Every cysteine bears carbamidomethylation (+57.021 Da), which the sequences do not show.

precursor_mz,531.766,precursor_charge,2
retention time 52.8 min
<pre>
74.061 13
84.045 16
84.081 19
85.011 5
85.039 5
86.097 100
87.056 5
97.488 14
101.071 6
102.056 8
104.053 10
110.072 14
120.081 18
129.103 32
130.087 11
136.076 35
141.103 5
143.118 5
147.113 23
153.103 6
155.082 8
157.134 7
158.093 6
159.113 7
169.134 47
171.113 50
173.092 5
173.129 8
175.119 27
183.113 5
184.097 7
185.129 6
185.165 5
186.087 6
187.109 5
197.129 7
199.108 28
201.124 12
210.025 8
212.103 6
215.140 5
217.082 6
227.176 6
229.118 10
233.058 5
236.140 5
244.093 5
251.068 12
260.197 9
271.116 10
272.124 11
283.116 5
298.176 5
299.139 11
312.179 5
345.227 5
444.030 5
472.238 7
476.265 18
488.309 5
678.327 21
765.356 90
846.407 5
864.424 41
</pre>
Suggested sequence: TPVSSDMLGR
Match confidence: very high, 99%
Alternatives: nothing close
Calculated mass: 1061.5175 Da
Intensity explained: 54%
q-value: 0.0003
Precursor neutral mass: 1061.517 Da
Fragment matches:
- 74.061: a1
- 86.097: imm L/I
- 104.053: imm M
- 158.093: y1-NH3
- 159.113: internal VS-CO
- 169.134: internal PV-CO
- 171.113: a2
- 175.119: y1
- 187.109: internal VS
- 197.129: internal PV
- 199.108: b2
- 298.176: b3
- 345.227: y3
- 472.238: b5
- 476.265: y4
- 678.327: y6
- 765.356: y7
- 846.407: y8-H2O
- 864.424: y8

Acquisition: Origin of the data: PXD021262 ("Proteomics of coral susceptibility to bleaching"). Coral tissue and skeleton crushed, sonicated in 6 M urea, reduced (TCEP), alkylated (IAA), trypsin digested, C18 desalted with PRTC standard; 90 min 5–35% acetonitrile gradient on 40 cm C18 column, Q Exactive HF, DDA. Sample conditions: organism: Montipora capitata; material: coral tissue and skeletal matrix. Digest: trypsin. Fragmentation mode: HCD.